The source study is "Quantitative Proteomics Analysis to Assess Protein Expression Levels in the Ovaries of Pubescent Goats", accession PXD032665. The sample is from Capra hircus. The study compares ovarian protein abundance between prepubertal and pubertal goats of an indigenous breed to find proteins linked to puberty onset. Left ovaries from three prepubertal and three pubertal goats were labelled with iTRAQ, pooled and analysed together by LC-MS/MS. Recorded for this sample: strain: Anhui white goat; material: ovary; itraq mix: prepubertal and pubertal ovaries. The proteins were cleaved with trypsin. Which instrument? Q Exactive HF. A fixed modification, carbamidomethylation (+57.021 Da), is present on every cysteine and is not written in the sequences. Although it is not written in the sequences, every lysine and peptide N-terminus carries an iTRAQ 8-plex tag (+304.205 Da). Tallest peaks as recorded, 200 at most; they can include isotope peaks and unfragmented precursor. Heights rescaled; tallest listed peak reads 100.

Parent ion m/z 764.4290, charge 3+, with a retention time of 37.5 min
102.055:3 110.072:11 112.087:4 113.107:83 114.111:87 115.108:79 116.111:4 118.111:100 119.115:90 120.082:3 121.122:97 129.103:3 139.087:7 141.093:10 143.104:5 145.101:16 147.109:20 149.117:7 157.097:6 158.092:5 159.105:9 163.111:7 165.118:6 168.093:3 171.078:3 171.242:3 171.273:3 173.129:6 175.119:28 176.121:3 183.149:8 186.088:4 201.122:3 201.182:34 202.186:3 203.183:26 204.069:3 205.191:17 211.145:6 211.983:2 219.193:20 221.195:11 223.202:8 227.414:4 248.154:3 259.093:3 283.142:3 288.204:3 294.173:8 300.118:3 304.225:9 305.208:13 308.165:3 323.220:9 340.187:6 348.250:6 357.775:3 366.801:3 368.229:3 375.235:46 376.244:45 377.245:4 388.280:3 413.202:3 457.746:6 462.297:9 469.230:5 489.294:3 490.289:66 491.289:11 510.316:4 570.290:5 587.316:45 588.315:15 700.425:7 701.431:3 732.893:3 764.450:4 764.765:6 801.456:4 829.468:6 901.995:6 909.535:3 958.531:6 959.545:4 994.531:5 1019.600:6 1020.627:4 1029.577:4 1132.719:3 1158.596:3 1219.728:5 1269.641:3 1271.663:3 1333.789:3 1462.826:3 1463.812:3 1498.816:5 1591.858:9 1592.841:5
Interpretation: ANPLEENSLKPDSLR
Chance of being right: 99%
Next best: none found
Mods: only the fixed ones
Formula: C85[13C]14H167N27[15N]2O32
Calculated mass: 2290.2742 Da
Organism: Capra hircus
Observed mass: 2290.265 Da
Order not shown by the fragments: P3-L4, P11-D12
Matched peaks: 102.055 = imm E, 112.087 = imm R-NH3, 113.107 = tag reporter, 114.111 = tag reporter, 115.108 = tag reporter, 116.111 = tag reporter, 118.111 = tag reporter, 119.115 = tag reporter, 121.122 = tag reporter, 158.092 = y1-NH3, 173.129 = int(SL-CO), 175.119 = y1, 176.121 = y1 iso1, 183.149 = int(PL-CO), 201.122 = int(SL), 211.145 = int(PL), 259.093 = int(EE), 288.204 = y2, 300.118 = int(PDS), 340.187 = int(PLE), 348.250 = a1, 375.235 = y3, 376.244 = b1, 377.245 = b1 iso1, 413.202 = int(PDSL), 462.297 = a2, 469.230 = int(PLEE), 490.289 = b2, 491.289 = b2 iso1, 510.316 = y6^2+, 570.290 = y5-NH3, 587.316 = y5, 588.315 = y5 iso1, 700.425 = b4, 701.431 = b4 iso1, 829.468 = b5, 958.531 = b6, 1019.600 = y6, 1132.719 = y7, 1219.728 = y8, 1333.789 = y9, 1462.826 = y10, 1591.858 = y11